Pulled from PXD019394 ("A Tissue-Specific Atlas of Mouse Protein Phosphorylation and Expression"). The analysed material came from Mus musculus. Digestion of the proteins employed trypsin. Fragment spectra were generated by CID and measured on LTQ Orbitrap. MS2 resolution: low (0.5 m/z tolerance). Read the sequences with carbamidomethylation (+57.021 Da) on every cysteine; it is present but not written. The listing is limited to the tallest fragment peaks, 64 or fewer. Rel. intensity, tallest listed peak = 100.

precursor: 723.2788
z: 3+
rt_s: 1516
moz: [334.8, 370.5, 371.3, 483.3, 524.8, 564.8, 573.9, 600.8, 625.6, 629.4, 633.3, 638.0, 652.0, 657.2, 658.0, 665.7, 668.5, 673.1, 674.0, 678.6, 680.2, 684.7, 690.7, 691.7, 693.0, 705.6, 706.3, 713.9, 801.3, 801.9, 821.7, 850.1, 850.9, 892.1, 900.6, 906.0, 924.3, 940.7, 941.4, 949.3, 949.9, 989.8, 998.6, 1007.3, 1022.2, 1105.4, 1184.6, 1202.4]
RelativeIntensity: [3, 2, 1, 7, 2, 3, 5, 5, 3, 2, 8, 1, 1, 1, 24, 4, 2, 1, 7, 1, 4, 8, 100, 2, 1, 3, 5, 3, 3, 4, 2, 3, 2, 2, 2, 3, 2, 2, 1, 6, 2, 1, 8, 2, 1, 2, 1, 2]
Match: TAS(ph)EGS(ph)EAET(ph)PEAPKQPAK
Match probability: 0.90
Monoisotopic mass: 2166.8161 Da
Precursor error: -0.7 ppm
Intensity explained: 63%
Bond coverage: 5 of 18
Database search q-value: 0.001
Protein: La-related protein 7 (Larp7, Q05CL8)
Species: Mus musculus
Explained peaks:
  690.7 parent-H3PO4(3+)
  633.3 y17-H3PO4(3+)
  998.6 y17(2+)
  483.3 y9(2+)
  674.0 y12(2+)
  949.3 y17-H3PO4(2+)
  573.9 y10(2+)
  706.3 b12-H2O(2+)
  334.8 y6(2+)
  564.8 y10-H2O(2+)
  906.0 y16-H2O(2+)
  801.3 y15-H3PO4(2+)
  924.3 b9-H3PO4
  1202.4 b11-H3PO4
  524.8 y10-H3PO4(2+)